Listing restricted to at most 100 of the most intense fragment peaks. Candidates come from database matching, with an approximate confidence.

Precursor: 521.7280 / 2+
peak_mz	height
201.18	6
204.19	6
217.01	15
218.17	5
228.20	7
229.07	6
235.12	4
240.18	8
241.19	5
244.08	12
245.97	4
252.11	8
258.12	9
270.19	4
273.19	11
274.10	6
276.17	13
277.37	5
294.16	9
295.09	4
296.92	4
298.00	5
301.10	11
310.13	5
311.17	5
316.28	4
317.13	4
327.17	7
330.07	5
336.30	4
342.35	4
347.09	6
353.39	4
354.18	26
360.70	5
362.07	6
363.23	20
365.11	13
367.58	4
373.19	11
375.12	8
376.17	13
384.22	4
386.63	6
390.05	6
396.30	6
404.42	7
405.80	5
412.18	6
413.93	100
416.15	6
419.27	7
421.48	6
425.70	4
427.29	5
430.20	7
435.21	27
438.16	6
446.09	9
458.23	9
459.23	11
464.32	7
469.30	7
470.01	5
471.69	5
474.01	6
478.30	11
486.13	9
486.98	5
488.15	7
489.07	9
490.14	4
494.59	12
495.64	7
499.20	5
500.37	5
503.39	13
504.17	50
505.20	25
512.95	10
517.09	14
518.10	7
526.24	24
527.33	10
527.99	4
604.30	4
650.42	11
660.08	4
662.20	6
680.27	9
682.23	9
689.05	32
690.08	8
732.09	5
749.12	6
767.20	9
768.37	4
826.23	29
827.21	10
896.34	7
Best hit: SEHYYSEK
Confidence in the match: near certain
Formula: C46H63N11O17
Calculated monoisotopic mass: 1041.4403 Da
Intensity explained: 38%
Bonds covered: 7 of 7
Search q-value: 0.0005
Species: Bacillus subtilis
Precursor neutral mass: 1041.441 Da
Labelled peaks: y2 (276.17), y3 (363.23), y4 (526.24), y5 (689.05), y6 (826.23), y6++ (413.93), y7++ (478.30), b2 (217.01), b3 (354.18), b4 (517.09), b5 (680.27), b6 (767.20), b7 (896.34), y2-H2O (258.12), b4-H2O (499.20), b5-H2O (662.20), precursor-H2O++ (512.95), y4 13C (527.33), y5 13C (690.08), b6 13C (768.37), y6 13C (827.21)

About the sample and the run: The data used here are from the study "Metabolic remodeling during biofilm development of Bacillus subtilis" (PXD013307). The sample originates from Bacillus subtilis subsp. subtilis NCIB 3610 = ATCC 6051 = DSM 10. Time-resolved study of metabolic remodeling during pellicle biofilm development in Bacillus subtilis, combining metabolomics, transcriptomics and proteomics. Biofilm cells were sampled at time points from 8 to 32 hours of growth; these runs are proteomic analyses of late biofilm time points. Sample conditions: strain: NCIB 3610; material: pellicle biofilm cells; time: 32 h. Proteins were digested with trypsin. The technique used to fragment the peptides was HCD. Expect fragment mass errors of up to 0.5 m/z.